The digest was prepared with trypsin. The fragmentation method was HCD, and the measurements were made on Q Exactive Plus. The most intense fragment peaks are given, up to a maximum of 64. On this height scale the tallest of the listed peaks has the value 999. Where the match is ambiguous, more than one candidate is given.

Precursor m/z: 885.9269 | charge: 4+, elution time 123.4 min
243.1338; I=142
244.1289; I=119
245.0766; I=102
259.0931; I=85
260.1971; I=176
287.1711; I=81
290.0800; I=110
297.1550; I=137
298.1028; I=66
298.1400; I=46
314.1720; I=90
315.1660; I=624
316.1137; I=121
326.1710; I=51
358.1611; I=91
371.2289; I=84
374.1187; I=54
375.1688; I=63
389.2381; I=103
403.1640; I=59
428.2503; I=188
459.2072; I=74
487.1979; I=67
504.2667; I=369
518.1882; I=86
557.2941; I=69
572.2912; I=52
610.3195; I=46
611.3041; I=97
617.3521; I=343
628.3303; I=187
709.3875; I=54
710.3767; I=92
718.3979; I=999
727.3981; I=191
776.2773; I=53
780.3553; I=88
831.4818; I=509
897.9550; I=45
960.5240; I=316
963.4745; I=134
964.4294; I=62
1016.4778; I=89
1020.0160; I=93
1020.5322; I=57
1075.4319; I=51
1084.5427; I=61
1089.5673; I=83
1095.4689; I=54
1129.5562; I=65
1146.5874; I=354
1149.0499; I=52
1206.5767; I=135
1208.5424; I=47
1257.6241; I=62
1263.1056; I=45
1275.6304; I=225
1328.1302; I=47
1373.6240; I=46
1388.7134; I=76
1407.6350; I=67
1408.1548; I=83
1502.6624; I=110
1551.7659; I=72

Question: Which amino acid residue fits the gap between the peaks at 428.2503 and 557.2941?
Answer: A residue mass of 129.0426, that of glutamate (E), matches the observed gap of 129.0438.

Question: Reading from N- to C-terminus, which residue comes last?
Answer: Lysine (K)

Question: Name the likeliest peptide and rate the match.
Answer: NSLIEAVC(cam)ELDEELMDKYLEGEEITIDELK - secure, 99%

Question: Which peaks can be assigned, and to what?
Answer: internal IE = 243.1338 | internal DK = 244.1289 | internal DE = 245.0766 | internal EE = 259.0931 | y2 = 260.1971 | a3 = 287.1711 | internal C(cam)E = 290.0800 | b3-H2O = 297.1550 | internal EGE-H2O = 298.1028 | b3-NH3 = 298.1400 | internal IEA = 314.1720 | b3 = 315.1660 | internal EGE = 316.1137 | internal ELD = 358.1611 | y3-H2O = 371.2289 | internal DEE = 374.1187 | internal MDK = 375.1688 | y3 = 389.2381 | internal C(cam)EL = 403.1640 | b4 = 428.2503 | internal TIDE = 459.2072 | y4 = 504.2667 | internal C(cam)ELD = 518.1882 | b5 = 557.2941 | b6-H2O = 610.3195 | b6-NH3 = 611.3041 | y5 = 617.3521 | b6 = 628.3303 | b7-H2O = 709.3875 | b7-NH3 = 710.3767 | y6 = 718.3979 | b7 = 727.3981 | y7 = 831.4818 | y15²⁺ = 897.9550 | y8 = 960.5240 | y16²⁺ = 963.4745 | b9 = 1016.4778 | y17²⁺ = 1020.0160 | y18²⁺ = 1084.5427 | y9 = 1089.5673 | b10 = 1129.5562 | y10 = 1146.5874 | y19²⁺ = 1149.0499 | y20²⁺ = 1206.5767 | y11-H2O = 1257.6241 | y21²⁺ = 1263.1056 | y11 = 1275.6304 | b12 = 1373.6240 | y12 = 1388.7134 | b13 = 1502.6624 | y13 = 1551.7659

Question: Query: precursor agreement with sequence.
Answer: The calculated m/z is 885.9269, so the error is 0.0 ppm.

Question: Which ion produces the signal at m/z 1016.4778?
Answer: At m/z 1016.4778 the ion is b9, which denotes the first 9 residues (NSLIEAVCE), charge 1+.

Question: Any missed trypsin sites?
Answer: n = 1; after K17.